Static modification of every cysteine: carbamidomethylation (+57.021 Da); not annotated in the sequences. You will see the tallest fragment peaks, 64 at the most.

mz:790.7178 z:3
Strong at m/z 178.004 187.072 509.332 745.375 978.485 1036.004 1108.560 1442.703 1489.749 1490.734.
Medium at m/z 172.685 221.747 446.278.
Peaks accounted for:
187.072 → b2
446.278 → y4
745.375 → y15++
978.485 → y19++
1036.004 → y20++
1108.560 → y11
1489.749 → y15
Ranked matches:
1. DALDEISHPGVQGSGGFQETAVR [90%]
PTMs: none
Molecular formula: C100H156N30O37
Monoisotopic mass: 2369.1248 Da
Precursor mass error: +2.9 ppm
Intensity explained: 65%
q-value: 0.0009
From protein: LIM zinc-binding domain-containing protein (BV898_05111, A0A1W0X0R9)
Location: 121-143
Taxon: Hypsibius exemplaris
Order not shown by the fragments: D1-A2, E5-H8, P9-Q12, G13-E19, T20-R23

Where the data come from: Species in the dataset: Ramazzottius varieornatus and Hypsibius exemplaris. Recorded for this sample: material: storage cells; treatment: starved 48 h. Cleavage enzyme: trypsin. Instrument: Orbitrap Exploris 480; fragmentation: HCD.